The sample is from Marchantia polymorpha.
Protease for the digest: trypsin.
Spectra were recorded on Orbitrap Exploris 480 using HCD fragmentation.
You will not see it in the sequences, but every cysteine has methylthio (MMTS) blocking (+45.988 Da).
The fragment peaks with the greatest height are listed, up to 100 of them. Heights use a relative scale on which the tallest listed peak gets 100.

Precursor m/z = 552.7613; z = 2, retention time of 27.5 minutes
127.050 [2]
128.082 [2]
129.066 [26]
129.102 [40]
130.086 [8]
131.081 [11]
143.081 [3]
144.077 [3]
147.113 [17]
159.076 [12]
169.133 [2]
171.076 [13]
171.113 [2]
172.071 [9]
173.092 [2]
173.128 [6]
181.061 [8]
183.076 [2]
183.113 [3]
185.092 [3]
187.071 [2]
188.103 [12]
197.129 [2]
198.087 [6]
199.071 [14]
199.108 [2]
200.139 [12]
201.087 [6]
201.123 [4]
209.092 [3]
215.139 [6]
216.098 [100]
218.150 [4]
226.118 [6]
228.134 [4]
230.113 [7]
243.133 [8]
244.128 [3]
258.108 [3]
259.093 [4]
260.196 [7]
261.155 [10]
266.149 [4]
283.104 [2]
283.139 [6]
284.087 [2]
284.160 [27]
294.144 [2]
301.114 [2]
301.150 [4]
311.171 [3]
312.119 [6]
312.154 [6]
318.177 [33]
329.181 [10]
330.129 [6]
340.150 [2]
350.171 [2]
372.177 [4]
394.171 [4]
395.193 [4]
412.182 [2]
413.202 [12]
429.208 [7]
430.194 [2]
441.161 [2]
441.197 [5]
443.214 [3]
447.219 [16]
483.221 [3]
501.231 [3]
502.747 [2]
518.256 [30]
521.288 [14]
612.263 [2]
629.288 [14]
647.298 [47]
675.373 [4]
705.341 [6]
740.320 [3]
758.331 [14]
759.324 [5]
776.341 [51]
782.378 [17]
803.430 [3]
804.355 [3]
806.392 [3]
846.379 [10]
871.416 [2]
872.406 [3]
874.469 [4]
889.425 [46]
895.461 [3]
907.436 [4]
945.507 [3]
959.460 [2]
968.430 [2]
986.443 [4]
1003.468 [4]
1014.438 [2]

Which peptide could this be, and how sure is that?
TNLEEAEGNK
Reliability: 0.99

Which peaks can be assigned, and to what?
y1-H2O at 129.102 | y1-NH3 at 130.086 | int GN-CO at 144.077 | y1 at 147.113 | int EG-CO at 159.076 | int GN at 172.071 | int EA-CO at 173.092 | int EA-H2O at 183.076 | int EG at 187.071 | a2 at 188.103 | b2-H2O at 198.087 | b2-NH3 at 199.071 | int NL-CO at 200.139 | int EA at 201.087 | int LE-CO at 215.139 | b2 at 216.098 | int NL at 228.134 | int LE at 243.133 | y2-NH3 at 244.128 | int AEG at 258.108 | int EE at 259.093 | y2 at 261.155 | int EGN-H2O at 283.104 | int EGN at 301.114 | y3-NH3 at 301.150 | b3-H2O at 311.171 | int EEA-H2O at 312.119 | b3-NH3 at 312.154 | y3 at 318.177 | b3 at 329.181 | int EEA at 330.129 | int LEE at 372.177 | y4-H2O at 429.208 | y4-NH3 at 430.194 | b4-NH3 at 441.197 | int LEEA at 443.214 | y4 at 447.219 | y5-NH3 at 501.231 | y5 at 518.256 | y6-H2O at 629.288 | y6 at 647.298 | y7-H2O at 758.331 | y7 at 776.341 | y8-H2O at 871.416 | y8-NH3 at 872.406 | y8 at 889.425 | y9-NH3 at 986.443 | y9 at 1003.468

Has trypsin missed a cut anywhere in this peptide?
None.